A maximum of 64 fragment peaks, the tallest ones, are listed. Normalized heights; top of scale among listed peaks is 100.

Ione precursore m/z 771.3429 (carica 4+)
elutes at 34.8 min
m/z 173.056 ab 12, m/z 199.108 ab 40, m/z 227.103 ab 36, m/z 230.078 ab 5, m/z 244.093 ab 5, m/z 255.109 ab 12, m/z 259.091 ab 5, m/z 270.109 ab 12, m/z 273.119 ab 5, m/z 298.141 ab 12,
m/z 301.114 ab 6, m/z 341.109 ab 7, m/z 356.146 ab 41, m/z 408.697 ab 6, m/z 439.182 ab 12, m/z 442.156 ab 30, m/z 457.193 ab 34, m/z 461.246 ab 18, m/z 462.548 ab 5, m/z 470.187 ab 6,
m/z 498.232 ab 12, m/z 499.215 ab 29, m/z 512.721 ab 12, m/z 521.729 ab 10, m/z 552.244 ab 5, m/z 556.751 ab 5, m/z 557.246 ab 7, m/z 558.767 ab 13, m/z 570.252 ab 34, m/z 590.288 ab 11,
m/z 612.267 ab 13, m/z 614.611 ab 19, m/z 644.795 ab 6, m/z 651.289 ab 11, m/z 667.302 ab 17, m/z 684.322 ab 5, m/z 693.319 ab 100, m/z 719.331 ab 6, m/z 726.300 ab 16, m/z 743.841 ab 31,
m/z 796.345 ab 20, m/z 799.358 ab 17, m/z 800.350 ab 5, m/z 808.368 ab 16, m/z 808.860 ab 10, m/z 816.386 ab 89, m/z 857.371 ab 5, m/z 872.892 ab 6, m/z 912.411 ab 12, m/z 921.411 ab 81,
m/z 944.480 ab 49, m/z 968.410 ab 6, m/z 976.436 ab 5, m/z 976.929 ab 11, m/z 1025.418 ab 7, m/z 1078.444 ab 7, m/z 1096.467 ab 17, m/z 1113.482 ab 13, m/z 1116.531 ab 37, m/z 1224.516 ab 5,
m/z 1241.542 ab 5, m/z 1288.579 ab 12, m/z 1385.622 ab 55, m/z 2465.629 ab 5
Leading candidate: QGSKDPAEGDGAQPEETPGDGDKPEETQGR
Confidence in the match: 99%
Next best: none
Modified residues: none; Chemical formula: C123H192N38O55; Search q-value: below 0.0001; Protein's organism: Equus caballus; Neutral mass: 3081.342 Da; Order not fixed by the main ion series: Q1-S3, K4-A7, E8-G11, G19-D20, G21-D22, T27-R30
Labelled peaks: 173.056 = GD internal; 199.108 = TP internal; 227.103 = PE internal; 230.078 = GDG internal; 244.093 = DGA internal; 255.109 = b3-H2O; 259.091 = EE internal; 270.109 = PGD internal; 273.119 = b3; 298.141 = b6-H2O²⁺; 301.114 = GDGA internal; 356.146 = PEE internal; 408.697 = y7²⁺; 442.156 = PGDGD internal; 457.193 = PEET internal; 461.246 = y4; 462.548 = y13³⁺; 470.187 = PAEGD internal; 498.232 = b5-H2O; 499.215 = b5-NH3; 512.721 = b11-H2O²⁺; 521.729 = b11²⁺; 557.246 = b12²⁺; 558.767 = y10²⁺; 570.252 = PGDGDK internal; 590.288 = y5; 612.267 = b13-H2O²⁺; 614.611 = y17³⁺; 644.795 = y12²⁺; 667.302 = b7-NH3; 693.319 = y13²⁺; 719.331 = y6; 743.841 = y14²⁺; 796.345 = b8-NH3; 799.358 = y7-NH3; 800.350 = y23³⁺; 808.368 = y15²⁺; 816.386 = y7; 872.892 = y16²⁺; 912.411 = y17-H2O²⁺; 921.411 = y17²⁺; 944.480 = y8; 976.436 = y18-H2O²⁺; 976.929 = y18-NH3²⁺; 1025.418 = b11-NH3; 1096.467 = b12-NH3; 1113.482 = b12; 1116.531 = y10; 1224.516 = b13-NH3; 1241.542 = b13; 1288.579 = y12; 1385.622 = y13

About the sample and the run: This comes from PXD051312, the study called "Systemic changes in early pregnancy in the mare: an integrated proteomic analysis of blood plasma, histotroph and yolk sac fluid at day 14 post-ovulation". Derived from Equus caballus. The enzyme used for digestion was trypsin. Note that fragmentation was by HCD.